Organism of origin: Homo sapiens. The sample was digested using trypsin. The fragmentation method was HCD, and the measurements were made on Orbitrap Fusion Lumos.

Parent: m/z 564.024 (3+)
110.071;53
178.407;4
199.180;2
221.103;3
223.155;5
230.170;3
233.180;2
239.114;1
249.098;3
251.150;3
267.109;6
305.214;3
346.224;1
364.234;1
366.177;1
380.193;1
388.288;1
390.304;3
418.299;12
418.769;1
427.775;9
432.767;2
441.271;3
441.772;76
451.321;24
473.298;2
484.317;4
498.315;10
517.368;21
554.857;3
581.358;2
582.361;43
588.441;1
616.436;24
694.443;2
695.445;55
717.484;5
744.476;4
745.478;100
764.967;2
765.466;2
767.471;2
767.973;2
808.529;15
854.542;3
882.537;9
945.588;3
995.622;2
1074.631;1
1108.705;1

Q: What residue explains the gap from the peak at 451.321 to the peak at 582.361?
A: Observed difference: 131.040. Matching residue: methionine (M). Residue mass: 131.040.

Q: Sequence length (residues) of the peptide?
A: Length: 9 residues.

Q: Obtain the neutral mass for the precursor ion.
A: Applying (m/z − 1.00728) × 3 yields 1689.050 Da.

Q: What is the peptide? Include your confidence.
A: (tmtpro)-IVVEHIIMK(tmtpro) (confidence 0.99)

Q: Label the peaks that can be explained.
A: {"imm H": 110.071, "int HI-CO": 223.155, "int EH-CO": 239.114, "int EH-H2O": 249.098, "int HI": 251.150, "int EH": 267.109, "whole tag": 305.214, "int HII": 364.234, "int VEH": 366.177, "int EHI": 380.193, "a1": 390.304, "b1": 418.299, "b5-H2O++": 432.767, "b5++": 441.772, "y1": 451.321, "y5++": 473.298, "b6++": 498.315, "b2": 517.368, "b7++": 554.857, "y2": 582.361, "a3": 588.441, "b3": 616.436, "y3": 695.445, "a4": 717.484, "b4": 745.478, "y4": 808.529, "a5": 854.542, "b5": 882.537, "y5": 945.588, "b6": 995.622, "y6": 1074.631, "b7": 1108.705}

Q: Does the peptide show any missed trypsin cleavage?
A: No missed sites.